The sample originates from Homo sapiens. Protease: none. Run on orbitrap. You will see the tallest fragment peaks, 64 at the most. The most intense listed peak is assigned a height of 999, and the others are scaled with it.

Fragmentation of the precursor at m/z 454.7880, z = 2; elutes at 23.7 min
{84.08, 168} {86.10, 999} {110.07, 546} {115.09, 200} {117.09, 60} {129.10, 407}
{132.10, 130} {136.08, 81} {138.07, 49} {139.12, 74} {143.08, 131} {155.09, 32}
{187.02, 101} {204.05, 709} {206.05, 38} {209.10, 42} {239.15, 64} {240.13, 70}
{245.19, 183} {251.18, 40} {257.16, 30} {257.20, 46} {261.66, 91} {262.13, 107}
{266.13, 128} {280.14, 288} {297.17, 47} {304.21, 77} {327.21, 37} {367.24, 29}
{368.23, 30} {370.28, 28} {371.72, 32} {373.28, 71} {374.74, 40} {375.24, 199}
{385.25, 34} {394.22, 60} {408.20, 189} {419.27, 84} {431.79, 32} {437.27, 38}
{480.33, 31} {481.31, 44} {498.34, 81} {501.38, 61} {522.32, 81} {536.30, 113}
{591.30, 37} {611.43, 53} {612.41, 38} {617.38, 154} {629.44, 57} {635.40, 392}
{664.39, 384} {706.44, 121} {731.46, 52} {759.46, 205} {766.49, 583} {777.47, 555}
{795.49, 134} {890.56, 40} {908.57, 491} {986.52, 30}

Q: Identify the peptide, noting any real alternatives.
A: AAHQKKIL [0.99]

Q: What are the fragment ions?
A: 84.08: Imm-K-NH3 | 86.10: Imm-L/I | 110.07: Imm-H | 115.09: a2 | 132.10: y1 | 143.08: b2 | 209.10: int AH | 245.19: y2 | 257.16: int QK | 257.20: int KK | 262.13: b3-H2O | 266.13: int HQ | 280.14: b3 | 370.28: int KKI | 373.28: y3 | 385.25: int QKK | 394.22: int HQK | 408.20: b4 | 419.27: y7^2 | 498.34: int QKKI | 501.38: y4 | 522.32: int HQKK | 536.30: b5 | 612.41: y5-NH3 | 629.44: y5 | 664.39: b6 | 759.46: b7-H2O | 766.49: y6 | 777.47: b7 | 908.57: prec

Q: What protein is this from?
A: Proteasome subunit alpha type-1 (PSMA1, P25786), residues 57 to 64.

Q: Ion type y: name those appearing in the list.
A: y1, y2, y3, y4, y5, y6 and y7.

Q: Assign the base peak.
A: The peak at m/z 86.10 is assigned to Imm-L/I, which represents the immonium ion of leucine or isoleucine.

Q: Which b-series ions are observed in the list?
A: b2, b3, b4, b5, b6 and b7.